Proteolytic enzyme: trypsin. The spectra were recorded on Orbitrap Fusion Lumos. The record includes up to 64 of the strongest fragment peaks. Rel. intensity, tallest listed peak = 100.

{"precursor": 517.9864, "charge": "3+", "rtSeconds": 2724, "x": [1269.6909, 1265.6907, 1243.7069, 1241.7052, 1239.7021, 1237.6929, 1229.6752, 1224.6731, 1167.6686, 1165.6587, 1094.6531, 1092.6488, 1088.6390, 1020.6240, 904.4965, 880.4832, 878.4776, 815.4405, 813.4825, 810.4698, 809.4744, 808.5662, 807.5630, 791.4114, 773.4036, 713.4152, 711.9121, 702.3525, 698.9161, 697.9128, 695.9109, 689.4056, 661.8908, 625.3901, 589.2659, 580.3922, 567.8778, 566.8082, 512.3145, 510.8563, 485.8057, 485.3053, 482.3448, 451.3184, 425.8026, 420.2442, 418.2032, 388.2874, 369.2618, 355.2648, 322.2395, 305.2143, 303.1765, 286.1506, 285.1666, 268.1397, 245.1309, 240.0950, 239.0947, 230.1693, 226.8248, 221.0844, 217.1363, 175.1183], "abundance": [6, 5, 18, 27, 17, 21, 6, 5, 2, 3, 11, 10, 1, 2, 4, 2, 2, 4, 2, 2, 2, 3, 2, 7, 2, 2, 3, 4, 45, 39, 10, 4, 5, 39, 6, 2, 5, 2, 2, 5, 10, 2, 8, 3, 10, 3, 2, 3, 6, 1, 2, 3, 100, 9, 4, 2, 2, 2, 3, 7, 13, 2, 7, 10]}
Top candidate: [TMTpro]-K[TMTpro]LLGNDQR
Probability: 99%
Molecular formula: C55[13C]14H120N16[15N]4O19
Precursor error: -1.0 ppm
Intensity explained: 39%
Bonds covered: 7 of 7
Precursor neutral mass: 1550.937 Da
Residues the ladder does not order: none
Ions assigned: [(175.12, "y1"), (285.17, "y2-H2O"), (286.15, "y2-NH3"), (303.18, "y2"), (305.21, "tag ion"), (369.26, "b1 2+"), (418.20, "y3"), (425.80, "b2 2+"), (482.34, "b3 2+"), (510.86, "b4 2+"), (512.31, "p-NH3 3+"), (567.88, "b5 2+"), (589.27, "y5"), (625.39, "b6 2+"), (702.35, "y6"), (815.44, "y7")]